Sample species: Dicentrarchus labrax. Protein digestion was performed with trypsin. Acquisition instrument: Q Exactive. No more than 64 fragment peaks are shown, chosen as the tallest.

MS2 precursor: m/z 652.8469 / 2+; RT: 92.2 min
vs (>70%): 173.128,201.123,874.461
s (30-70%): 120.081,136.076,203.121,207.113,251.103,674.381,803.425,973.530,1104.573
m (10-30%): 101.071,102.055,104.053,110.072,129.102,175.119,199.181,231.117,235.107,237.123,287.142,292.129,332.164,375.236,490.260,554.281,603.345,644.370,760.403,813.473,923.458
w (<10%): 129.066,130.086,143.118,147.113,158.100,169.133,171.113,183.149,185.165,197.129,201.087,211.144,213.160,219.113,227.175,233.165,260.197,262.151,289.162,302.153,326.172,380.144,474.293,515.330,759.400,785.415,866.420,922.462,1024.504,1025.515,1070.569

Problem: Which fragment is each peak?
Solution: y1 +R 175.119, y2 +S 262.151, y3 +I 375.236, y4 +D 490.260, y5 +L 603.345, y6 +A 674.381, y7 +E 803.425, y8 +A 874.461, y9 +V 973.530, y10 +M 1104.573, b2 +TV 201.123, b3 +M 332.164, y7-H2O 785.415, a2 173.128, int VA-CO 143.118, int VA 171.113, int AE 201.087, int VM-CO 203.121, int VM 231.117, int MVA 302.153, Imm-E 102.055, Imm-M 104.053

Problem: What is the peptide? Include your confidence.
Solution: TVMVAEALDISR [very high]
Another precursor seems to contribute: DYTYDELLNR (2+), giving y2 289.162, b3 380.144, y4 515.330, y5 644.370, y6 759.400, y7 922.462